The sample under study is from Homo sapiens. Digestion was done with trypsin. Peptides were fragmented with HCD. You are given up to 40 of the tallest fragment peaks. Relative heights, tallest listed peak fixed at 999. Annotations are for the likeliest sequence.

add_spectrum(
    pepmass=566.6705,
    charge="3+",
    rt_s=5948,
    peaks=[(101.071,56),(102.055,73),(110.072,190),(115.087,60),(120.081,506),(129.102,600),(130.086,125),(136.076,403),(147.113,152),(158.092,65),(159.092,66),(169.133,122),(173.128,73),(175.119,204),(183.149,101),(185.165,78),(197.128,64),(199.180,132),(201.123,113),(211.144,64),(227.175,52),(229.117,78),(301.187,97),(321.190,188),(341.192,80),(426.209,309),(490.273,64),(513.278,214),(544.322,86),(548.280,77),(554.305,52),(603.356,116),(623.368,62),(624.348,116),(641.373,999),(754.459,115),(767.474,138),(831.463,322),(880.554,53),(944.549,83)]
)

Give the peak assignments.
129.102 -> y1-H2O, 130.086 -> y1-NH3, 147.113 -> y1, 301.187 -> y3, 321.190 -> y6^2, 341.192 -> int. PSR, 490.273 -> b4, 544.322 -> y5, 603.356 -> b5, 623.368 -> y6-H2O, 624.348 -> y6-NH3, 641.373 -> y6, 754.459 -> y7, 831.463 -> b7, 880.554 -> b8-CH4SO, 944.549 -> b8

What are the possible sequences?
KTM[Oxidation]LLLDILPSRGPK
Posterior probability: 99%
Lower-ranked matches: none close

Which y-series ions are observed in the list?
y1, y3, y5, y6 and y7.

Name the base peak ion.
That's y6 at m/z 641.373, in other words the last 6 residues (PSRGPK), charge 1+.

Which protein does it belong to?
Death domain-containing protein CRADD (CRADD, P78560), residues 53 to 67.